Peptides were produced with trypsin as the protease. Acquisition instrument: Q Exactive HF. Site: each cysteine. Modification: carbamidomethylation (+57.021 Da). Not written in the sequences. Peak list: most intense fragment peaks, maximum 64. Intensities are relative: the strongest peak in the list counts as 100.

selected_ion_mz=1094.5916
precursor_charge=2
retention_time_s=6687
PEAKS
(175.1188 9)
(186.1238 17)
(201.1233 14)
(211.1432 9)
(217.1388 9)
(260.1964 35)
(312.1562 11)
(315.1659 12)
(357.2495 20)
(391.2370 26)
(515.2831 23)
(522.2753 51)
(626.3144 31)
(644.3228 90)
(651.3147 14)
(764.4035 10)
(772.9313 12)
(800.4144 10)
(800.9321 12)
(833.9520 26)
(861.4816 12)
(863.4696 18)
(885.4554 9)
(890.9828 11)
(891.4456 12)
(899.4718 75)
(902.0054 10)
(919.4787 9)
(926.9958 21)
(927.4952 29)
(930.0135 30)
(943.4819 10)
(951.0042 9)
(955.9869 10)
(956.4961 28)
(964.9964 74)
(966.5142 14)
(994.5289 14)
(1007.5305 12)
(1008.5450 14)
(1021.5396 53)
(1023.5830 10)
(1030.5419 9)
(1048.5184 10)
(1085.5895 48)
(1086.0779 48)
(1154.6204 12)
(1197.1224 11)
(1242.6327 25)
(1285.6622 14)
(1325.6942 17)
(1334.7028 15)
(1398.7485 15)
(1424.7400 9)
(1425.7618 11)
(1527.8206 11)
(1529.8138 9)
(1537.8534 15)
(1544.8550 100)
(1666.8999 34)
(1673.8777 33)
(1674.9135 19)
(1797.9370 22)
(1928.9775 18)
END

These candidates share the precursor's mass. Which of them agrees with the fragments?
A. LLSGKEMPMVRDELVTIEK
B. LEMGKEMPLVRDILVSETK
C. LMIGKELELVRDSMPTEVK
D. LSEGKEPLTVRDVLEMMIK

Best fit: D
Matched b and y ions per candidate: 2 for A, 1 for B, 1 for C and 24 for D.

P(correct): 99%
Peak annotations: 1544.86 y(13), 644.32 b(6), 899.47 b(16)++, 965.00 b(17)++, 1021.54 b(18)++, 522.28 y(4), 1085.59 prec-H2O++, 1086.08 prec-NH3++, 260.20 y(2), 1666.90 b(15), 1673.88 y(14), 626.31 b(6)-H2O, 930.01 y(16)++, 833.95 b(15)++, 391.24 y(3), 515.28 b(5), 1797.94 b(16), 863.47 y(7), 1928.98 b(17), 1325.69 b(12), 186.12 internal GK, 1537.85 b(14), 1334.70 y(11), 201.12 b(2), 994.53 y(17)++, 651.31 y(5), 772.93 y(13)++, 315.17 internal EGK, 312.16 b(3)-H2O, 1527.82 y(13)-NH3, 955.99 b(17)-H2O++, 764.40 y(6), 211.14 internal PL